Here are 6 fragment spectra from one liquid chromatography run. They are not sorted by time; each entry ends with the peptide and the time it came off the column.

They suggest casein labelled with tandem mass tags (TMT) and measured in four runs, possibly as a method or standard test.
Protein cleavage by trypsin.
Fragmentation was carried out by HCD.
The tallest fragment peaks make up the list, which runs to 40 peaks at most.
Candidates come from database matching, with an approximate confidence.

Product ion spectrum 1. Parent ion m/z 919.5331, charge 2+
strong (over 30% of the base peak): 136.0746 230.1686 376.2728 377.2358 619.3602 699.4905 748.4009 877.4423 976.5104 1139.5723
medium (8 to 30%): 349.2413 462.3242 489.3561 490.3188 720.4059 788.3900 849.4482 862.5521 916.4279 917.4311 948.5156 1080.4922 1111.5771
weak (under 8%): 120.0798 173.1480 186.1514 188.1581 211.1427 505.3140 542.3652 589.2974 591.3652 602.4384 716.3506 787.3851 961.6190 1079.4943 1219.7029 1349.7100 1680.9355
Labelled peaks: 376.27 [y1] | 489.36 [y2] | 602.44 [y3] | 699.49 [y4] | 862.55 [y5] | 961.62 [y6] | 1219.70 [y8] | 377.24 [b1] | 490.32 [b2] | 619.36 [b3] | 748.40 [b4] | 877.44 [b5] | 976.51 [b6] | 1139.57 [b7] | 1349.71 [b9] | 349.24 [a1] | 462.32 [a2] | 591.37 [a3] | 720.41 [a4] | 849.45 [a5] | 948.52 [a6] | 1111.58 [a7] | 211.14 [PL internal] | 120.08 [F immonium] | 136.07 [Y immonium] | 230.17 [intact tag]
Proposed peptide: (tmt)-FLEEEVYPLLK(tmt) (99%)
Retention time: 28.2 min

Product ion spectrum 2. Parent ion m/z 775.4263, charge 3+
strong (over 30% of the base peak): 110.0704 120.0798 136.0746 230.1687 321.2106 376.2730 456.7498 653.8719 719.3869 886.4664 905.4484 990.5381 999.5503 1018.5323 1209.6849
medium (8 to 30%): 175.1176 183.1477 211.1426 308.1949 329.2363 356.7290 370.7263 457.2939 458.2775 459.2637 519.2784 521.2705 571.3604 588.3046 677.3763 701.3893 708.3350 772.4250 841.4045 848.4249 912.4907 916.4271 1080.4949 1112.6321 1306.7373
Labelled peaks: 175.12 [y1] | 459.26 [y4] | 588.30 [y5] | 701.39 [y6] | 772.43 [y7] | 886.47 [y8] | 999.55 [y9] | 1112.63 [y10] | 1209.68 [y11] | 1306.74 [y12] | 653.87 [y12^2+] | 329.24 [b1] | 457.29 [b2] | 719.39 [b4] | 848.42 [b5] | 905.45 [b6] | 1018.53 [b7] | 990.54 [a7] | 183.15 [LP-CO internal] | 211.14 [LP internal] | 308.19 [LPP internal] | 120.08 [F immonium] | 230.17 [intact tag]
Proposed peptide: (tmt)-VQFDEGLPPILNALEVQGR (99%)
Retention time: 29.9 min

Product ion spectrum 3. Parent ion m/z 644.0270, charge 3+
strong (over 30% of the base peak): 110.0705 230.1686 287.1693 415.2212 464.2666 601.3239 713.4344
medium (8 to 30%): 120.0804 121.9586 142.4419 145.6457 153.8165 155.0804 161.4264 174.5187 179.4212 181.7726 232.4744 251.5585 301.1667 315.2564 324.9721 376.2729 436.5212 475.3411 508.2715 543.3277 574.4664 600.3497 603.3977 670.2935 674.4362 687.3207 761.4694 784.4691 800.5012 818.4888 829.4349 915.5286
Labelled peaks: 376.27 [y1] | 475.34 [y2] | 603.40 [y3] | 674.44 [y4] | 761.47 [y5] | 818.49 [y6] | 464.27 [b2] | 601.32 [b3] | 301.17 [b3^2+] | 829.43 [b5] | 415.22 [b5^2+] | 508.27 [b7^2+] | 155.08 [PG internal] | 110.07 [H immonium] | 120.08 [F immonium] | 230.17 [intact tag]
Proposed peptide: (tmt)-FSHIDVSPGSAQVK(tmt) (99%)
Retention time: 15.7 min

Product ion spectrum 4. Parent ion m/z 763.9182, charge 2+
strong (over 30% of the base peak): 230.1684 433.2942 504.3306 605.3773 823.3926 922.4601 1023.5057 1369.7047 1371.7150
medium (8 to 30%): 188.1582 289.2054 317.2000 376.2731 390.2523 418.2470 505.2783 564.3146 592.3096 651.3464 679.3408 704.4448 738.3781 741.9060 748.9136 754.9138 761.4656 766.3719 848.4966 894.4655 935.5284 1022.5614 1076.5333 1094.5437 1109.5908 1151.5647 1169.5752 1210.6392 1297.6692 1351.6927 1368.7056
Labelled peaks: 376.27 [y1] | 433.29 [y2] | 504.33 [y3] | 605.38 [y4] | 704.44 [y5] | 761.47 [y6] | 848.50 [y7] | 935.53 [y8] | 1022.56 [y9] | 1109.59 [y10] | 1210.64 [y11] | 317.20 [b1] | 418.25 [b2] | 505.28 [b3] | 592.31 [b4] | 679.34 [b5] | 766.37 [b6] | 823.39 [b7] | 922.46 [b8] | 1023.51 [b9] | 1094.54 [b10] | 1151.56 [b11] | 1076.53 [b10-H2O] | 289.21 [a1] | 390.25 [a2] | 564.31 [a4] | 651.35 [a5] | 738.38 [a6] | 894.47 [a8] | 754.91 [parent-H2O^2+] | 230.17 [intact tag]
Proposed peptide: (tmt)-STSSSSGVTAGK(tmt) (99%)
Retention time: 9.5 min

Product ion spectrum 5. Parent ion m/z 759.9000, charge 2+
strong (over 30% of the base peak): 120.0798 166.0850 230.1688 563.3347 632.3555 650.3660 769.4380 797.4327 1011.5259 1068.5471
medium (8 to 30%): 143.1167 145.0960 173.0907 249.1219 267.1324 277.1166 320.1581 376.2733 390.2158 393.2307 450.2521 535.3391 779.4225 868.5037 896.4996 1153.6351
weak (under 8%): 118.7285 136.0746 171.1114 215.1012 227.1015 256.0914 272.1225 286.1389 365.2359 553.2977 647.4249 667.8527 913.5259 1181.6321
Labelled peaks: 166.09 [y1] | 267.13 [y2] | 393.23 [b1] | 450.25 [b2] | 563.33 [b3] | 650.37 [b4] | 797.43 [b5] | 896.50 [b6] | 1011.53 [b7] | 1068.55 [b8] | 1181.63 [b9] | 249.12 [y2-H2O] | 320.16 [y3-H2O] | 632.36 [b4-H2O] | 779.42 [b5-H2O] | 365.24 [a1] | 535.34 [a3] | 769.44 [a5] | 868.50 [a6] | 1153.64 [a9] | 143.12 [GI-CO internal] | 145.10 [AT-CO internal] | 171.11 [GI internal] | 173.09 [AT internal] | 215.10 [VD internal] | 272.12 [VDG internal] | 286.14 [DGL internal] | 120.08 [F immonium] | 136.07 [Y immonium] | 230.17 [intact tag]
Proposed peptide: (tmt)-YGISFVDGLATF (99%)
Retention time: 31.8 min

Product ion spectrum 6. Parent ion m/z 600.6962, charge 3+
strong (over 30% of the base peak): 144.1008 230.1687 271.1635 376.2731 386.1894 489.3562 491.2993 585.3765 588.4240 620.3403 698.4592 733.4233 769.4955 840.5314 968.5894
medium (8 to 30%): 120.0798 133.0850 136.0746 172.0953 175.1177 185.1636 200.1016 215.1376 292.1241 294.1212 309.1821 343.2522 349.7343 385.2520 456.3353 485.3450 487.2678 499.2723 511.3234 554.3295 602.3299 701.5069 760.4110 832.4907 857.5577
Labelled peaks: 376.27 [y1] | 491.30 [y2] | 620.34 [y3] | 733.42 [y4] | 832.49 [y5] | 343.25 [b1] | 456.34 [b2] | 585.38 [b3] | 698.46 [b4] | 769.50 [b5] | 840.53 [b6] | 968.59 [b7] | 602.33 [y3-H2O] | 200.10 [AQ internal] | 230.17 [intact tag]
Proposed peptide: (tmt)-ILELAAQVLEDK(tmt) (99%)
Retention time: 37.2 min